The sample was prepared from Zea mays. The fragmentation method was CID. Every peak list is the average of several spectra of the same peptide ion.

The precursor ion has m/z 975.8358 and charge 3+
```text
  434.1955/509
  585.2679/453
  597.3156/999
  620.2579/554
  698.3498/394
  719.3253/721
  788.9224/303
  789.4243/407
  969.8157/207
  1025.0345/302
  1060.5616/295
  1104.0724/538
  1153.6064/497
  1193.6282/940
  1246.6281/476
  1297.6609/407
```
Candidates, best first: {"GGAFTGEVSAEMLVNLGVPWVILGHSER": 0.90}
Modified residues: none | Elemental formula: C131H205N35O39S | Explained intensity: 95% | Cleavages seen: 9 of 27 | Source protein: Triosephosphate isomerase, cytosolic (P12863) | Taxon: Zea mays | Order not shown by the fragments: G1-T5, G6-E7, E11-V14, N15-V18, P19-I22, G24-R28
Assigned peaks: y5 = 585.2679 | y6 = 698.3498 | y10 = 1193.6282 | y10 2+ = 597.3156 | y14 2+ = 788.9224 | y18 2+ = 1025.0345 | y19 2+ = 1060.5616 | y20 2+ = 1104.0724 | y21 2+ = 1153.6064 | y23 2+ = 1246.6281 | b5 = 434.1955 | b7 = 620.2579 | b8 = 719.3253 | precursor-H2O 3+ = 969.8157 | y14 2+ isotope = 789.4243